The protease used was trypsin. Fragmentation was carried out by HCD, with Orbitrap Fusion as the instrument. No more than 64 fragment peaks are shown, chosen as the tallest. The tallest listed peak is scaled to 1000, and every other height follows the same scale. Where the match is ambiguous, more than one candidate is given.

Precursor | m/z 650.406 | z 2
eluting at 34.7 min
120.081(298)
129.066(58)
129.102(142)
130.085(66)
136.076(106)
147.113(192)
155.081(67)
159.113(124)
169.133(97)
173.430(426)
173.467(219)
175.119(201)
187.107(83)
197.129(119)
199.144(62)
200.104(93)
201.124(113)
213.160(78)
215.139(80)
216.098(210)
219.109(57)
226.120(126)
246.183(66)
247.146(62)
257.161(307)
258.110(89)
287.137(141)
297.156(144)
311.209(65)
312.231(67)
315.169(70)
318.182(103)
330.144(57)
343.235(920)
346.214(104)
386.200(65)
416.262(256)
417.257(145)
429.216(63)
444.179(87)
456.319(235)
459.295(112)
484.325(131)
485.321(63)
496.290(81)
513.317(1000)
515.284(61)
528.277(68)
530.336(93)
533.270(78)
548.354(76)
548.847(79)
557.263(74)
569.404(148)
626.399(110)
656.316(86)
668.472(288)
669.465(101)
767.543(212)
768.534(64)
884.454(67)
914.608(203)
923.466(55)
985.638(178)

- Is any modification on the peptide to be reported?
  No, none.

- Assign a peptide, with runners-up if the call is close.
    VSQAFVVLLPVK [high]

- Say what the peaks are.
  343.235,y3
120.081,Imm-F
668.472,y6
456.319,y4
767.543,y7
914.608,y8
147.113,y1
985.638,y9
569.404,y5
297.156,b3-H2O
129.102,y1-H2O
287.137,internal SQA
159.113,a2
459.295,internal FVVL
346.214,internal FVV
318.182,internal AFV
187.107,b2
548.847,y10-NH3++
533.270,b5
315.169,b3
312.231,internal VVL
130.085,y1-NH3
246.183,y2
386.200,b4

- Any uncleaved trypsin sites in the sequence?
  Count: 0.

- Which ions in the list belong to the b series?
  b2, b3, b4 and b5.